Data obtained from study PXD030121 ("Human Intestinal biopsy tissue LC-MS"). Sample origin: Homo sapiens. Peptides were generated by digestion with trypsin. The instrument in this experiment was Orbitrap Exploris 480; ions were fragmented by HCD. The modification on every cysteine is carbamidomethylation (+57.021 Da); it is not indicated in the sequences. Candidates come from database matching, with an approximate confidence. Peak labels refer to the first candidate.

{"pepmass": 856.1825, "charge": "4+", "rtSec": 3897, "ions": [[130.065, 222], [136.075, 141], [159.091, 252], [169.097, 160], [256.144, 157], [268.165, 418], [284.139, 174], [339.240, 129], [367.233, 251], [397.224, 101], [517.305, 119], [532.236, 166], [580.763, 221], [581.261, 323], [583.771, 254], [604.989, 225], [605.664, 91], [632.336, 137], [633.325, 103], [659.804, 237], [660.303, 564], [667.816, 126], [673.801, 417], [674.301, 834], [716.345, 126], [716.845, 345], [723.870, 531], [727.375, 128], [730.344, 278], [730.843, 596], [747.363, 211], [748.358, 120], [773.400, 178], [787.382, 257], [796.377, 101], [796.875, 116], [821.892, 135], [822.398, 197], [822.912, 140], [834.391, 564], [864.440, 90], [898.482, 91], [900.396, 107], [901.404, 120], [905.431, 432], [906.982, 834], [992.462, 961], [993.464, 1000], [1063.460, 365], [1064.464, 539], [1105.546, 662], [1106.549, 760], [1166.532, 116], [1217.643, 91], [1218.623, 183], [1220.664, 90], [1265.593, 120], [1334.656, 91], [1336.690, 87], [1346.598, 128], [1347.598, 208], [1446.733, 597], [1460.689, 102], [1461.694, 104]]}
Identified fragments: [(159.091, "imm W"), (268.165, "int PAV"), (367.233, "int PAVV"), (583.771, "b11++"), (604.989, "y18+++"), (667.816, "b13-H2O++"), (723.870, "y14++"), (727.375, "y7"), (773.400, "y15++"), (796.377, "b15-H2O++"), (796.875, "b15-NH3++"), (864.440, "y8"), (906.982, "y18++"), (1166.532, "b11"), (1265.593, "b12"), (1446.733, "y14")]
Sequence: INNAHTIGCNAVSWAPAVVPGSLIDHPSGQKPN
Conf.: 60%
Precursor neutral mass: 3420.701 Da